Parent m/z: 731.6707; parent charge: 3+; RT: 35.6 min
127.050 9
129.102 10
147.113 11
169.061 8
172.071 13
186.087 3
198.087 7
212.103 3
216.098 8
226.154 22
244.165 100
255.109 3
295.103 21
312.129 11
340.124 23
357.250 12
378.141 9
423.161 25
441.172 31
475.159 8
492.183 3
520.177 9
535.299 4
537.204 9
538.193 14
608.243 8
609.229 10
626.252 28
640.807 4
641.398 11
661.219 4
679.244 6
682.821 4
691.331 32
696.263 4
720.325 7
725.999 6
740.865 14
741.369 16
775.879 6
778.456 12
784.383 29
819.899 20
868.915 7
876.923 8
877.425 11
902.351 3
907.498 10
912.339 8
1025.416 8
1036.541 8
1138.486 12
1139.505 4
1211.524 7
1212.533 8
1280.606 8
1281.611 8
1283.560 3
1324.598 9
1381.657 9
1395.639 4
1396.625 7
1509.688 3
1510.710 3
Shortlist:
1. (pyro)-QGGNTNASVTDEEEHGNILPK	very strong, 99%
Precursor error: -3.6 ppm
Backbone bonds with an ion: 15 of 20
From protein: WD repeat-containing protein 53 (WDR53, Q7Z5U6)
Taxon: Homo sapiens
Marked peaks:
127.050 9 unassigned
129.102 10 y1-H2O
147.113 11 y1
169.061 8 b2
172.071 13 int(GN)
186.087 3 int(NA)
198.087 7 a3
212.103 3 unassigned
216.098 8 int(NT)
226.154 22 y2-H2O
244.165 100 y2
255.109 3 unassigned
295.103 21 unassigned
312.129 11 a4
340.124 23 b4
357.250 12 y3
378.141 9 unassigned
423.161 25 b5-H2O
441.172 31 b5
475.159 8 unassigned
492.183 3 unassigned
520.177 9 unassigned
535.299 4 unassigned
537.204 9 b6-H2O
538.193 14 b6-NH3
608.243 8 b7-H2O
609.229 10 b7-NH3
626.252 28 b7
640.807 4 y11 2+
641.398 11 y6
661.219 4 unassigned
679.244 6 unassigned
682.821 4 y12-NH3 2+
691.331 32 y12 2+
696.263 4 b8-NH3
720.325 7 unassigned
725.999 6 parent-NH3 3+
740.865 14 y13 2+
741.369 16 y13 2+ isotope
775.879 6 unassigned
778.456 12 y7
784.383 29 y14 2+
819.899 20 y15 2+
868.915 7 unassigned
876.923 8 y16 2+
877.425 11 y16 2+ isotope
902.351 3 unassigned
907.498 10 y8
912.339 8 unassigned
1025.416 8 unassigned
1036.541 8 y9
1138.486 12 unassigned
1139.505 4 unassigned
1211.524 7 unassigned
1212.533 8 unassigned
1280.606 8 y11
1281.611 8 y11 isotope
1283.560 3 unassigned
1324.598 9 unassigned
1381.657 9 y12
1395.639 4 unassigned
1396.625 7 unassigned
1509.688 3 unassigned
1510.710 3 unassigned

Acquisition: Derived from Homo sapiens. Enzyme: trypsin. Fragmentation was done with HCD.